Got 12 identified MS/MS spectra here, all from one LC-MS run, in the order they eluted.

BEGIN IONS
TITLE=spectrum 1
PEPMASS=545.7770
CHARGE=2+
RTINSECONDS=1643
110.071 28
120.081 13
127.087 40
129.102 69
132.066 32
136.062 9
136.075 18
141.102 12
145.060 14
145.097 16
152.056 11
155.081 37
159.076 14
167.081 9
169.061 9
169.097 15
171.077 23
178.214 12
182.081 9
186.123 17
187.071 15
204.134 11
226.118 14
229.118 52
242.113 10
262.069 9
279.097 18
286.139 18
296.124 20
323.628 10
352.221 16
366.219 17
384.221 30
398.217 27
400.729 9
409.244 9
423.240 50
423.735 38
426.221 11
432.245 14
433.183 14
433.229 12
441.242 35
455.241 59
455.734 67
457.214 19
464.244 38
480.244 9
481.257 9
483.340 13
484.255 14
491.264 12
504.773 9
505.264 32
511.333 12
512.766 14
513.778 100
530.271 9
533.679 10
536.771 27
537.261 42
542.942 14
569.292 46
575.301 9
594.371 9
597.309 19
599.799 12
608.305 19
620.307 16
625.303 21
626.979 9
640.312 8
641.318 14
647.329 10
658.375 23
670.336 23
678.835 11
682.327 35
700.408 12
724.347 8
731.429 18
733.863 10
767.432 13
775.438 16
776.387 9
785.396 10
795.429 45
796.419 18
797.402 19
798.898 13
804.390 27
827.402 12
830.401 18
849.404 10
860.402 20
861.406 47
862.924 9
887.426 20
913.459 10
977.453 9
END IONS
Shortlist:
1. IQRIM[Oxidation]HNY | 99%
Peak identities:
182.081	y1
296.124	y2
433.183	y3
849.404	y6
977.453	y7
511.333	b4
658.375	b5
795.429	b6
398.217	b6++
455.241	b7++
279.097	y2-NH3
913.459	y7-CH4SO
594.371	b5-CH4SO
731.429	b6-CH4SO
483.340	a4
767.432	a6
513.778	prec-CH4SO++
536.771	prec-H2O++
537.261	prec-NH3++
110.071	H immonium
136.075	Y immonium

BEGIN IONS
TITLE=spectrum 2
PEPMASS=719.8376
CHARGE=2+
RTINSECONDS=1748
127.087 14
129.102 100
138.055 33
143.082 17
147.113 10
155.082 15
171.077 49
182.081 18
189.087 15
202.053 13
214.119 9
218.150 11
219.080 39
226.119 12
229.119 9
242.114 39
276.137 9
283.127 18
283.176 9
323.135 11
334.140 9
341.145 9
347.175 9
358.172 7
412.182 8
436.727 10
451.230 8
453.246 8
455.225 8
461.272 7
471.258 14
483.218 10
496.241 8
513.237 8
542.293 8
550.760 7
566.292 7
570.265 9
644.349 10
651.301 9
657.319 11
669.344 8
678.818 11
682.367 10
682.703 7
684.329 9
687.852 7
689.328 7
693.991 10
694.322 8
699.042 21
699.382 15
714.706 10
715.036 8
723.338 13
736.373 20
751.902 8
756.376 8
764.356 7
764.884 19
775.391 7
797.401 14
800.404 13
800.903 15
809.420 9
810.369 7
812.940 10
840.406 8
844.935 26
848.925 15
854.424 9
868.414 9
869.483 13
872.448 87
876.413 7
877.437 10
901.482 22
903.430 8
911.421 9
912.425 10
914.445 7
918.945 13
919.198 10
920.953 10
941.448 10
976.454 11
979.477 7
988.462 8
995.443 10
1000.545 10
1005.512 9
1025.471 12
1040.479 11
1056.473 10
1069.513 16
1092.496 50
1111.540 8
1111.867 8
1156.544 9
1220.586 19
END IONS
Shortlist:
1. AM[Oxidation]KPPGAQGSQSTY | 99%
Peak identities:
182.081	y1
283.127	y2
995.443	y10
1092.496	y11
1220.586	y12
684.329	y13++
219.080	b2
347.175	b3
669.344	b7
797.401	b8
854.424	b9
941.448	b10
1069.513	b11
1156.544	b12
155.082	b2-CH4SO
283.176	b3-CH4SO
1005.512	b11-CH4SO
570.265	b12-NH3++

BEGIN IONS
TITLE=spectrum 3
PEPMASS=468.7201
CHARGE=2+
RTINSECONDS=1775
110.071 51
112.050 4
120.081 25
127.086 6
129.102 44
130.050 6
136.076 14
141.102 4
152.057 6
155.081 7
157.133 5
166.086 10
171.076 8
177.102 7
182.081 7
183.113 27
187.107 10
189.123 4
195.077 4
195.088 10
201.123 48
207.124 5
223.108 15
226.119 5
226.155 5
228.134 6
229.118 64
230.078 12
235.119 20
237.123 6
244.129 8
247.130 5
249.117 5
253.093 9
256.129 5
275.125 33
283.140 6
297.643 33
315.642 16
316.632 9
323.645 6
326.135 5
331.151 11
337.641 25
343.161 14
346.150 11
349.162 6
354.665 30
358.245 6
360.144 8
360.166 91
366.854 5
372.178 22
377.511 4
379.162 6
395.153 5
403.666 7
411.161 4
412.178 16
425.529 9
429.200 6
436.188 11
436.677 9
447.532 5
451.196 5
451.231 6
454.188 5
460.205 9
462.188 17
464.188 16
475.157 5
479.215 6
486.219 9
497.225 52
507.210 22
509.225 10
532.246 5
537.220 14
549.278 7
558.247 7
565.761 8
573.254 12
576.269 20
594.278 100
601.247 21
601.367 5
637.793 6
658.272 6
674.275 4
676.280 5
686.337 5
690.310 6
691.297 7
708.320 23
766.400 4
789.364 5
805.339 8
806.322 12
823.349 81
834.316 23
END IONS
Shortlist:
1. LDNPHHGF | 99%
Peak identities:
166.086	y1
223.108	y2
360.166	y3
497.225	y4
249.117	y4++
594.278	y5
297.643	y5++
708.320	y6
354.665	y6++
823.349	y7
412.178	y7++
229.118	b2
343.161	b3
479.215	y4-H2O
691.297	y6-NH3
346.150	y6-NH3++
805.339	y7-H2O
806.322	y7-NH3
403.666	y7-NH3++
326.135	b3-NH3
201.123	a2
460.205	prec-NH3++
195.088	internal-HG
207.124	internal-PH-CO
230.078	internal-DN
235.119	internal-PH
247.130	internal-HH-CO
275.125	internal-HH
349.162	internal-NPH
372.178	internal-PHH
429.200	internal-PHHG
464.188	internal-DNPH
486.219	internal-NPHH
110.071	H immonium
120.081	F immonium

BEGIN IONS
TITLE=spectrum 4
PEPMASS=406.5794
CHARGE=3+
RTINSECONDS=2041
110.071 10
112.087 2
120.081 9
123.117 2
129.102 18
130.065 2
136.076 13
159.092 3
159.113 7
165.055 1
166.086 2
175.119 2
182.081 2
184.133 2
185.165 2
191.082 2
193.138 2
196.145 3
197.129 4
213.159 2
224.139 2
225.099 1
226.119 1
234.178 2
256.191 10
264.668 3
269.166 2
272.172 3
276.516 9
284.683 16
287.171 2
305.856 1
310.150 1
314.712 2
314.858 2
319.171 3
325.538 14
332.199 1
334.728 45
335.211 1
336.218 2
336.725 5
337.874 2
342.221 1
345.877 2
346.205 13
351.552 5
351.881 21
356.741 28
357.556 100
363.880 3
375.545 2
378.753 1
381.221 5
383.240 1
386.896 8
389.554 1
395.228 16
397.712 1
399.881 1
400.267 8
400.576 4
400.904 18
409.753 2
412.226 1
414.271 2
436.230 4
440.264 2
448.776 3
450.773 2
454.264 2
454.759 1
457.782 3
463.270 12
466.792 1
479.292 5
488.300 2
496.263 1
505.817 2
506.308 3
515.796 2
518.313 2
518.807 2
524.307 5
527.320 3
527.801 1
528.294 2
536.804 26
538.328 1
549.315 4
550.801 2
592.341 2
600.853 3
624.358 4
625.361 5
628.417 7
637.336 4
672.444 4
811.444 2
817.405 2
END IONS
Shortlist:
1. KDRLRINRF | 90%
Peak identities:
166.086	y1
436.230	y3
549.315	y4
409.753	y6++
325.538	y7+++
363.880	y8+++
335.211	b5++
448.776	b7++
479.292	y7-NH3++
536.804	y8-NH3++
226.119	b2-H2O
383.240	b6-NH3++
440.264	b7-NH3++
518.313	b8-NH3++
400.576	prec-H2O+++
400.904	prec-NH3+++
112.087	R-NH3 immonium
120.081	F immonium

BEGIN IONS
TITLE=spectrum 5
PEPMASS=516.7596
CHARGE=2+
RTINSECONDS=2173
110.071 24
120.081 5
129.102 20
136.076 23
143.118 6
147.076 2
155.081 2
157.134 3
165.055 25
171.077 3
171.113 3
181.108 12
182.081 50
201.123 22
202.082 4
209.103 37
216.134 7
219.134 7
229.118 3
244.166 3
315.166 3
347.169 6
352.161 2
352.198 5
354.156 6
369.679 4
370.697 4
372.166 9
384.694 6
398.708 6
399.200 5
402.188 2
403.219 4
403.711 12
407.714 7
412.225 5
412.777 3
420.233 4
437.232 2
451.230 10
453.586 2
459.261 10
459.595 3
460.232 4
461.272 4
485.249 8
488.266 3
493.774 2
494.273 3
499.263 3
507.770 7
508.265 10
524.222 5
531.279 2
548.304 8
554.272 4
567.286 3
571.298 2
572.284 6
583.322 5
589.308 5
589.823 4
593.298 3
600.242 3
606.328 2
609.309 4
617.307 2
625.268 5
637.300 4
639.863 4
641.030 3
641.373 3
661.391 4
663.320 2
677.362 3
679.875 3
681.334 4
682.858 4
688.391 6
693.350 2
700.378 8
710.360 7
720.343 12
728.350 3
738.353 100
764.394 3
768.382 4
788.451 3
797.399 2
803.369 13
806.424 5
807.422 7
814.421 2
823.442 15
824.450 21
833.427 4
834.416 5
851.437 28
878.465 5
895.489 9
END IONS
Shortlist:
1. ITHGGTNGIY | 99%
Peak identities:
182.081	y1
352.198	b3
567.286	b6
681.334	b7
738.353	b8
369.679	b8++
851.437	b9
663.320	b7-H2O
720.343	b8-H2O
833.427	b9-H2O
834.416	b9-NH3
710.360	a8
823.442	a9
110.071	H immonium
136.076	Y immonium

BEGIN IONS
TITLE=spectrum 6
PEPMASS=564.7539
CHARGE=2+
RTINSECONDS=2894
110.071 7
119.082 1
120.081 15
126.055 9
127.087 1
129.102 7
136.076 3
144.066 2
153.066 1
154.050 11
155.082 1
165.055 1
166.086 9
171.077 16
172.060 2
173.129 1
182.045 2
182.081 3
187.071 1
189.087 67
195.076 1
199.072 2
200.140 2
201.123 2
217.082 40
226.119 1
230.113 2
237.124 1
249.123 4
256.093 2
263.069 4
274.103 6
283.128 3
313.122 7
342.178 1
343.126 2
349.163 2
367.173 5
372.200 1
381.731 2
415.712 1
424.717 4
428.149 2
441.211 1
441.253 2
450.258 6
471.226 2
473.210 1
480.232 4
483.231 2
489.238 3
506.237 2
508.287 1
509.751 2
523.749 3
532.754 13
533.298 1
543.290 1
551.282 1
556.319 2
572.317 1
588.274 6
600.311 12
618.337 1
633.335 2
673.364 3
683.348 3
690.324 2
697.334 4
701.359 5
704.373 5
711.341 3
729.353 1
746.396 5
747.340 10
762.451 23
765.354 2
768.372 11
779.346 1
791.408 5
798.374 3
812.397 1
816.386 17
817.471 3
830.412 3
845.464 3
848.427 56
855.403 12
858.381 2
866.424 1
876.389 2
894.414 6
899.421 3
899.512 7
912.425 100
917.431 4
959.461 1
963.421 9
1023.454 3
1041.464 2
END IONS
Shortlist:
1. SEGSARLDM[Oxidation]F | 99%
Peak identities:
166.086	y1
313.122	y2
428.149	y3
697.334	y5
768.372	y6
855.403	y7
912.425	y8
1041.464	y9
217.082	b2
274.103	b3
588.274	b6
701.359	b7
816.386	b8
963.421	b9
249.123	y2-CH4SO
633.335	y5-CH4SO
704.373	y6-CH4SO
791.408	y7-CH4SO
848.427	y8-CH4SO
894.414	y8-H2O
1023.454	y9-H2O
199.072	b2-H2O
256.093	b3-H2O
343.126	b4-H2O
683.348	b7-H2O
342.178	b7-H2O++
798.374	b8-H2O
899.421	b9-CH4SO
473.210	b9-H2O++
189.087	a2
673.364	a7
532.754	prec-CH4SO++
187.071	internal-EG
263.069	internal-DM[Oxidation]
372.200	internal-GSAR
120.081	F immonium

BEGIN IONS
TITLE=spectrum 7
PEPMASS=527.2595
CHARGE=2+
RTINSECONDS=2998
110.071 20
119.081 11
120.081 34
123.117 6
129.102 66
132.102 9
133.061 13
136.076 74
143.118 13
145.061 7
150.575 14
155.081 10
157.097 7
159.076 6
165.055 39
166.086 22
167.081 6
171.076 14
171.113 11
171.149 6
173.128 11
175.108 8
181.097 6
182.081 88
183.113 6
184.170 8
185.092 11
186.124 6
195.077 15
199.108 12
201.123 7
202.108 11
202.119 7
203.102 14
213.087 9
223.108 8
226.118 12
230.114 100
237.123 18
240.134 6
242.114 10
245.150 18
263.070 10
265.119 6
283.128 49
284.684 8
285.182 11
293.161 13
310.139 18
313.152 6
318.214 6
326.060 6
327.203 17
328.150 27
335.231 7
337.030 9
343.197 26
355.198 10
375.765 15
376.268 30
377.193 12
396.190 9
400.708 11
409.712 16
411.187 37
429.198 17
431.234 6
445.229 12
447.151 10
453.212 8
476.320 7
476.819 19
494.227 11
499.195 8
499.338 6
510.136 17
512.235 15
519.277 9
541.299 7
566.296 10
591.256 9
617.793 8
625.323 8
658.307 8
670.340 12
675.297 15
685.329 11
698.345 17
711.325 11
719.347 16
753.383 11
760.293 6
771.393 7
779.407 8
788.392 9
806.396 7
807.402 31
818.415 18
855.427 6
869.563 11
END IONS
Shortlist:
1. TQIPTETTY | 99%
Peak identities:
182.081	y1
283.128	y2
711.325	y6
230.114	b2
343.197	b3
541.299	b5
670.340	b6
771.393	b7
265.119	y2-H2O
806.396	y7-H2O
213.087	b2-NH3
753.383	b7-H2O
202.119	a2
310.139	internal-PTE-H2O
328.150	internal-PTE
429.198	internal-PTET
136.076	Y immonium

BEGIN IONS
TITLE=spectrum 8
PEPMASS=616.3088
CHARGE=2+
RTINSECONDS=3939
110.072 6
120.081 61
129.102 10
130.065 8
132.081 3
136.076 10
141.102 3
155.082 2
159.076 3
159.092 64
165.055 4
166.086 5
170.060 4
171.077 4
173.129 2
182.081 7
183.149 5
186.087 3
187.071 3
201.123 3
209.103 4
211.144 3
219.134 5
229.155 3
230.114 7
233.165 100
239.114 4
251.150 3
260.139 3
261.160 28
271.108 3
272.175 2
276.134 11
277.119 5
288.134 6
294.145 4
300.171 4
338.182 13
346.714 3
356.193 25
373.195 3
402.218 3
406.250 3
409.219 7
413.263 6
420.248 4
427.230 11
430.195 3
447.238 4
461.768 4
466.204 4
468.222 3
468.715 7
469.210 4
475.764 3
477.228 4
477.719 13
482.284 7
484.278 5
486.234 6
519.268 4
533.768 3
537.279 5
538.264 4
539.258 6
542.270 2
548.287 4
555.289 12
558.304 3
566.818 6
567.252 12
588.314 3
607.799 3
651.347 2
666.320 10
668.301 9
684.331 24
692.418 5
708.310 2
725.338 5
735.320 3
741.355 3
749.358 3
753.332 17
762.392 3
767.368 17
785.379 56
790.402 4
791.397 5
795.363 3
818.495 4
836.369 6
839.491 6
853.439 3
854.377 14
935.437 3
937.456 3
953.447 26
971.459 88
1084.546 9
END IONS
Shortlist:
1. FLWTEQAHTV | 99%
Peak identities:
219.134	y2
356.193	y3
427.230	y4
555.289	y5
684.331	y6
785.379	y7
971.459	y8
486.234	y8++
1084.546	y9
261.160	b2
447.238	b3
548.287	b4
201.123	y2-H2O
338.182	y3-H2O
409.219	y4-H2O
537.279	y5-H2O
538.264	y5-NH3
666.320	y6-H2O
767.368	y7-H2O
953.447	y8-H2O
477.228	y8-H2O++
477.719	y8-NH3++
533.768	y9-H2O++
233.165	a2
607.799	prec-NH3++
209.103	internal-AH
239.114	internal-HT
260.139	internal-WT-CO
272.175	internal-LW-CO
288.134	internal-WT
300.171	internal-LW
430.195	internal-TEQA
466.204	internal-EQAH
110.072	H immonium
120.081	F immonium
159.092	W immonium

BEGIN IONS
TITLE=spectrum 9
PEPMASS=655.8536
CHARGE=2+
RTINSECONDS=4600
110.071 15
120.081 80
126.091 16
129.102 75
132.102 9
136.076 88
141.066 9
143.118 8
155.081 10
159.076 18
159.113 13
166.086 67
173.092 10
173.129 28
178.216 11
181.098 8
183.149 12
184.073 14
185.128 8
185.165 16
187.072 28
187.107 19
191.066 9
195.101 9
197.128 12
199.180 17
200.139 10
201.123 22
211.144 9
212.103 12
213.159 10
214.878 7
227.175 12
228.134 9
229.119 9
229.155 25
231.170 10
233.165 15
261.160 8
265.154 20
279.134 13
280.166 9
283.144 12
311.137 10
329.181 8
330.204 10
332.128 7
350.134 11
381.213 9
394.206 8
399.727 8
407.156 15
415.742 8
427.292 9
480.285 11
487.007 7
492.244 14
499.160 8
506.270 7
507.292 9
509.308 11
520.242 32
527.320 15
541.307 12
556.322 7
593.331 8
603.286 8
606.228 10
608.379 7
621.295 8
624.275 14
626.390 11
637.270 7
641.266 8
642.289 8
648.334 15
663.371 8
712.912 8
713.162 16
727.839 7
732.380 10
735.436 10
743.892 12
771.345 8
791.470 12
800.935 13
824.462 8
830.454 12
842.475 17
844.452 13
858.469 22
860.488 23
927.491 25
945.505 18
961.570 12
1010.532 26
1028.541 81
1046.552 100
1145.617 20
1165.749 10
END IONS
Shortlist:
1. GEYGLKPLSTVF | 99%
Peak identities:
166.086	y1
265.154	y2
663.371	y6
791.470	y7
961.570	y9
187.072	b2
350.134	b3
407.156	b4
520.242	b5
648.334	b6
858.469	b8
945.505	b9
1046.552	b10
1145.617	b11
332.128	b3-H2O
927.491	b9-H2O
1028.541	b10-H2O
159.076	a2
492.244	a5
173.129	internal-LS-CO
183.149	internal-PL-CO
201.123	internal-LS
211.144	internal-PL
120.081	F immonium
136.076	Y immonium

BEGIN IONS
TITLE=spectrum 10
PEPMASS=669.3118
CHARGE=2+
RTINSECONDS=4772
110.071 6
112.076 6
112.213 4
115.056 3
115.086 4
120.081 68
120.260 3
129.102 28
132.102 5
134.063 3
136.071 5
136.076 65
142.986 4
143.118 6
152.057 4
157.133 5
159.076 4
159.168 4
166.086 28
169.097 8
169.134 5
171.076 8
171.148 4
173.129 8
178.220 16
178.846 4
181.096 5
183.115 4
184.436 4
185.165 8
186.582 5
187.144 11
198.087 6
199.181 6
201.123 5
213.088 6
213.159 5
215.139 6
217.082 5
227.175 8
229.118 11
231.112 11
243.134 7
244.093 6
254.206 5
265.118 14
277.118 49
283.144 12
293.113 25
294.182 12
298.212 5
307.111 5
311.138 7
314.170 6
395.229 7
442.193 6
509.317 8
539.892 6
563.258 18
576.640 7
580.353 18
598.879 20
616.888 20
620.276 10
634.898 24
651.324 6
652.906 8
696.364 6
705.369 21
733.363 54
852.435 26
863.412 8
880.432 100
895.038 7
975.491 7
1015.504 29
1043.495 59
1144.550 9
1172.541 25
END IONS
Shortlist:
1. RQYDGIFYEF | 99%
Peak identities:
166.086	y1
563.258	b4
620.276	b5
733.363	b6
880.432	b7
1043.495	b8
1172.541	b9
277.118	y2-H2O
863.412	b7-NH3
705.369	a6
852.435	a7
1015.504	a8
1144.550	a9
265.118	internal-YE-CO
283.144	internal-FY-CO
293.113	internal-YE
311.138	internal-FY
120.081	F immonium
136.076	Y immonium

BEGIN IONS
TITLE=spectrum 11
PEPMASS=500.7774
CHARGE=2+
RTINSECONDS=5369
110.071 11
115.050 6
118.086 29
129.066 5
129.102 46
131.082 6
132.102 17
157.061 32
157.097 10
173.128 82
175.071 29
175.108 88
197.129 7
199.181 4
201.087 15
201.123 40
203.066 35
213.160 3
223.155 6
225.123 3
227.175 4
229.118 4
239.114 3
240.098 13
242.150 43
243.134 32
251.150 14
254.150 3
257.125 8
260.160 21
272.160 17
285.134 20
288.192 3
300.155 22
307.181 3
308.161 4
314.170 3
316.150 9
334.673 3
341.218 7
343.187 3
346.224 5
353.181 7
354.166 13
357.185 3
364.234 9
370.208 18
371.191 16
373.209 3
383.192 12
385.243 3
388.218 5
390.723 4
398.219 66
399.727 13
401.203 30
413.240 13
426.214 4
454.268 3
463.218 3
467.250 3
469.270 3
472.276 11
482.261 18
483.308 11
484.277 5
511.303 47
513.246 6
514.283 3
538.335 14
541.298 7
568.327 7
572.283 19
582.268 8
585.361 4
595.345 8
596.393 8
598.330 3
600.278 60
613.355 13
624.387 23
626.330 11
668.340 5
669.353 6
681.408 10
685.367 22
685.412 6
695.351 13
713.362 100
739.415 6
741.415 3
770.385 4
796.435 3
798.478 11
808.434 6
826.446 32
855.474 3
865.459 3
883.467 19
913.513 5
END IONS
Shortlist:
1. SDLFHLIGV | 99%
Peak identities:
118.086	y1
175.108	y2
288.192	y3
538.335	y5
913.513	y8
203.066	b2
316.150	b3
463.218	b4
600.278	b5
713.362	b6
357.185	b6++
826.446	b7
883.467	b8
157.097	y2-H2O
582.268	b5-H2O
695.351	b6-H2O
808.434	b7-H2O
865.459	b8-H2O
175.071	a2
572.283	a5
685.367	a6
855.474	a8
364.234	internal-HLI
398.219	internal-LFH
511.303	internal-LFHL
513.246	internal-DLFH
110.071	H immonium

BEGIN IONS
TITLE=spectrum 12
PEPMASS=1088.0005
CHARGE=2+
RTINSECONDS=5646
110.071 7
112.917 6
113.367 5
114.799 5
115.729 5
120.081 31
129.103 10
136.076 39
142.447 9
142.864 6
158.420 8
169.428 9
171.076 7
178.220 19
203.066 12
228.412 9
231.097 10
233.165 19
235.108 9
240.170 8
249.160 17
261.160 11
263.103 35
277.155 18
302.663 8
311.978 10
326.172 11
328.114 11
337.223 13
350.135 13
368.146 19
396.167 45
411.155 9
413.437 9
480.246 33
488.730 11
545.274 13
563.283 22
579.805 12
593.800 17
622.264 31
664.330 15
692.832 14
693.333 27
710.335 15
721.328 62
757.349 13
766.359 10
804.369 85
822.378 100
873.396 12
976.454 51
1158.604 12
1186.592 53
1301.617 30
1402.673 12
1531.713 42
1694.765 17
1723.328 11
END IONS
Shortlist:
1. [Gln->pyro-Glu]-QFHPEVTPGPIDTEYLFDS | 99%
Peak identities:
368.146	y3
396.167	b3
622.264	b5
721.328	b6
822.378	b7
976.454	b9
488.730	b9++
1186.592	b11
593.800	b11++
1301.617	b12
1402.673	b13
1531.713	b14
766.359	b14++
1694.765	b15
203.066	y2-H2O
350.135	y3-H2O
804.369	b7-H2O
692.832	b13-H2O++
757.349	b14-H2O++
693.333	a6
1158.604	a11
231.097	internal-TE
233.165	internal-LF-CO
235.108	internal-FD-CO
249.160	internal-YL-CO
261.160	internal-LF
263.103	internal-FD
277.155	internal-YL
326.172	internal-PEV
480.246	internal-PGPID
110.071	H immonium
120.081	F immonium
136.076	Y immonium

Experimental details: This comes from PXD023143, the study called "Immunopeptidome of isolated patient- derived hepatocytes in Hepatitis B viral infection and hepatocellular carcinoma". Origin (species): Homo sapiens. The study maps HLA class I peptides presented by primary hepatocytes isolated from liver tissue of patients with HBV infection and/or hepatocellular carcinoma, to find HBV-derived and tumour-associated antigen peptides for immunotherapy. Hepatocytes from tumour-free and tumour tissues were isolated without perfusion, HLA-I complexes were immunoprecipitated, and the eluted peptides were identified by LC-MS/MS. Conditions of this sample: extract: HLA-I bound peptides (immunoprecipitation). Protease digestion: not performed. Instrument used: Orbitrap Fusion Lumos. Fragmentation used: HCD.